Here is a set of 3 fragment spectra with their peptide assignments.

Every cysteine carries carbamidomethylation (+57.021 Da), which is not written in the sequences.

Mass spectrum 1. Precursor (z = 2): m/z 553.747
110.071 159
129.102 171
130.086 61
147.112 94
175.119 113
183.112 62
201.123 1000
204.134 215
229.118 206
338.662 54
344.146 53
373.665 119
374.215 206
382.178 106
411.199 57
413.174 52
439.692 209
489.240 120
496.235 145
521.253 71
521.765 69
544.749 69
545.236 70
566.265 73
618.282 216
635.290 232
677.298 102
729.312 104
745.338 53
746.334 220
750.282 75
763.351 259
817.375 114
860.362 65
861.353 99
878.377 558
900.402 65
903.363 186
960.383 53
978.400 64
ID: DLDQCRDGK (almost certain, 99%)
Modified residues: only the fixed ones | Elemental formula: C42H71N15O18S | Observed mass: 1105.479 Da
Fragment ions:
110.071 159 = ?
129.102 171 = y1-H2O
130.086 61 = y1-NH3
147.112 94 = y1
175.119 113 = ?
183.112 62 = ?
201.123 1000 = a2
204.134 215 = y2
229.118 206 = b2
338.662 54 = ?
344.146 53 = b3
373.665 119 = y6-NH3 2+
374.215 206 = ?
382.178 106 = y6 2+
411.199 57 = ?
413.174 52 = ?
439.692 209 = y7 2+
489.240 120 = ?
496.235 145 = y8 2+
521.253 71 = ?
521.765 69 = ?
544.749 69 = ?
545.236 70 = p-NH3 2+
566.265 73 = ?
618.282 216 = ?
635.290 232 = y5
677.298 102 = ?
729.312 104 = ?
745.338 53 = y6-H2O
746.334 220 = ?
750.282 75 = ?
763.351 259 = y6
817.375 114 = ?
860.362 65 = y7-H2O
861.353 99 = y7-NH3
878.377 558 = y7
900.402 65 = ?
903.363 186 = b7
960.383 53 = b8
978.400 64 = ?
Another precursor seems to contribute: QSVNHQM[Oxidation]AQEDAQR, 3+, precursor 553.25. Ions: 175.12 y1; 374.22 y3; 489.24 y4; 566.27 b5; 618.28 y5; 817.38 y7

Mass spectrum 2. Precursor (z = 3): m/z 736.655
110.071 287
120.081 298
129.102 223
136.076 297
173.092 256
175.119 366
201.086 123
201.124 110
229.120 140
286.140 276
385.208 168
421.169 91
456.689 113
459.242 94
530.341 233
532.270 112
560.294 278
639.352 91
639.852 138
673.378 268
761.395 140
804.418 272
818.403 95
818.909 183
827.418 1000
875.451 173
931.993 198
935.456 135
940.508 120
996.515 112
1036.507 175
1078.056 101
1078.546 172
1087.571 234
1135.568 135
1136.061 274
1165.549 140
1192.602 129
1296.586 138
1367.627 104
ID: MPSQMEHAMETMMLTFHR (almost certain, 99%)
Modified residues: none | Elemental formula: C92H146N26O27S5 | Observed mass: 2206.943 Da
Fragment ions:
110.071 287 = imm H
120.081 298 = imm F
129.102 223 = ?
136.076 297 = ?
173.092 256 = ?
175.119 366 = y1
201.086 123 = ?
201.124 110 = ?
229.120 140 = ?
286.140 276 = ?
385.208 168 = ?
421.169 91 = b7 2+
456.689 113 = b8 2+
459.242 94 = y3
530.341 233 = ?
532.270 112 = ?
560.294 278 = y4
639.352 91 = ?
639.852 138 = ?
673.378 268 = y5
761.395 140 = ?
804.418 272 = y6
818.403 95 = ?
818.909 183 = ?
827.418 1000 = ?
875.451 173 = ?
931.993 198 = ?
935.456 135 = y7
940.508 120 = ?
996.515 112 = ?
1036.507 175 = y8
1078.056 101 = ?
1078.546 172 = ?
1087.571 234 = ?
1135.568 135 = ?
1136.061 274 = ?
1165.549 140 = y9
1192.602 129 = ?
1296.586 138 = y10
1367.627 104 = y11

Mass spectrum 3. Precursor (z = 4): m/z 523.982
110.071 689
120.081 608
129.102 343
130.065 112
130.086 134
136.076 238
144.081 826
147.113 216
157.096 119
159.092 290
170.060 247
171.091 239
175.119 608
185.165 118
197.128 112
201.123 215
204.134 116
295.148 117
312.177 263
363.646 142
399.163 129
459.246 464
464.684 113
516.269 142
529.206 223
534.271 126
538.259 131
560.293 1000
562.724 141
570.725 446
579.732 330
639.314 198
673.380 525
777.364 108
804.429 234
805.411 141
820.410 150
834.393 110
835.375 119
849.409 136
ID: PSQM[Oxidation]EHAMETMMLTFHR (highly likely, 95%); or PSQMEHAM[Oxidation]ETMMLTFHR (less likely, 5%)
The peaks do not settle the modification site.
Modified residues: oxidation on M4 | Elemental formula: C87H137N25O27S4 | Observed mass: 2091.899 Da
Fragment ions (top candidate):
110.071 689 = imm H
120.081 608 = imm F
129.102 343 = ?
130.065 112 = ?
130.086 134 = ?
136.076 238 = ?
144.081 826 = ?
147.113 216 = ?
157.096 119 = a2
159.092 290 = ?
170.060 247 = ?
171.091 239 = ?
175.119 608 = y1
185.165 118 = ?
197.128 112 = ?
201.123 215 = ?
204.134 116 = ?
295.148 117 = y2-NH3
312.177 263 = y2
363.646 142 = b6 2+
399.163 129 = b7 2+
459.246 464 = y3
464.684 113 = b8 2+
516.269 142 = ?
529.206 223 = b9 2+
534.271 126 = ?
538.259 131 = ?
560.293 1000 = y4
562.724 141 = ?
570.725 446 = b10-H2O 2+
579.732 330 = b10 2+
639.314 198 = ?
673.380 525 = y5
777.364 108 = ?
804.429 234 = y6
805.411 141 = ?
820.410 150 = ?
834.393 110 = ?
835.375 119 = ?
849.409 136 = ?

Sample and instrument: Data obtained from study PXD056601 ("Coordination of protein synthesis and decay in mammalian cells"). The specimen is from Mus musculus. Enzymatic digestion was performed using trypsin. Fragmentation was carried out by HCD, with Orbitrap Exploris 480 as the instrument.